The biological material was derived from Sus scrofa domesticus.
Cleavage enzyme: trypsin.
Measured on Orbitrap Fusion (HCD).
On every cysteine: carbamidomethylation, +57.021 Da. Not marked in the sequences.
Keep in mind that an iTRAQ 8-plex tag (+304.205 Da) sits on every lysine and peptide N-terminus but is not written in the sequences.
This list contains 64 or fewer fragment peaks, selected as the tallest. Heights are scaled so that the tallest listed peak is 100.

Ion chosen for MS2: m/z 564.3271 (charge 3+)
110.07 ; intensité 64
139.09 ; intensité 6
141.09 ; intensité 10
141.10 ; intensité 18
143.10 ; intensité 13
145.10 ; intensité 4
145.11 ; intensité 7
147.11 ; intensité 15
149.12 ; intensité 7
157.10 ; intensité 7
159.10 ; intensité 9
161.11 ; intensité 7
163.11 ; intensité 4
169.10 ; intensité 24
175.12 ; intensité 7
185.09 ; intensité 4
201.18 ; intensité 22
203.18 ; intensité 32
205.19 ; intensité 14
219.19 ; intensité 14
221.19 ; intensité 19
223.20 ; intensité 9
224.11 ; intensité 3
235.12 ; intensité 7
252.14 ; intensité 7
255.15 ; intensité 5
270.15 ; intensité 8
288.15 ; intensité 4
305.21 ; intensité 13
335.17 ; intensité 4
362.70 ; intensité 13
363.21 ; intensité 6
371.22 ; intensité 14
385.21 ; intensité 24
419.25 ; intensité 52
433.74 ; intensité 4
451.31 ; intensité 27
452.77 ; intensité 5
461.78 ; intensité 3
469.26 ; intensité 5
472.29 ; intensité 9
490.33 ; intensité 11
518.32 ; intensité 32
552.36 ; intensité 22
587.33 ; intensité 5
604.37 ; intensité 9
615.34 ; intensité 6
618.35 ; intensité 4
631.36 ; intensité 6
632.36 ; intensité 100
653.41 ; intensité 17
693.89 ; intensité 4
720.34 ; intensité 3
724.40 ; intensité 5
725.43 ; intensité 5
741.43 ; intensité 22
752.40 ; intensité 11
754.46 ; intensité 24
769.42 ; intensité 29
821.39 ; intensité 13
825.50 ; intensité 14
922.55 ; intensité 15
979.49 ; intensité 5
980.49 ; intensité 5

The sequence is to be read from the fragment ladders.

The precursor has m/z 564.3271 and charge 3+, which gives a neutral mass of 1689.959 Da.

From the C-terminus, the y series, with water plus one proton (19.018) as its origin:
y1 451.31: +432.29 = K(+304.21)
y2 552.36: +101.05 = T
y3 653.41: +101.05 = T
y4 754.46: +101.05 = T
y5 825.50: +71.04 = A
y6 922.55: +97.05 = P
What remains between the final y ion and the whole peptide (MH+)? 768.42 = an unresolved gap

Stepping through the b ions from the N-terminus, beginning from a proton (1.007):
b1 419.25: +418.24 = N with the terminal +304.21
b2 518.32: +99.07 = V
b3 632.36: +114.04 = N
b4 769.42: +137.06 = H

The spectrum matches NVNHPATTTK, whose calculated mass is 1689.962 Da.

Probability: 99%
Peak labels: 632.36 (b3); 110.07 (immonium H); 419.25 (b1); 518.32 (b2); 769.42 (b4); 451.31 (y1); 169.10 (internal PA); 754.46 (y4); 385.21 (b4^2); 741.43 (a4); 552.36 (y2); 141.10 (internal PA-CO); 653.41 (y3); 922.55 (y6); 825.50 (y5); 752.40 (b4-NH3); 490.33 (a2); 604.37 (a3); 270.15 (internal PAT); 235.12 (internal HP); 252.14 (internal PAT-H2O); 615.34 (b3-NH3); 587.33 (y8^2); 452.77 (y6-H2O^2); 469.26 (b6^2); 433.74 (b5^2); 461.78 (y6^2)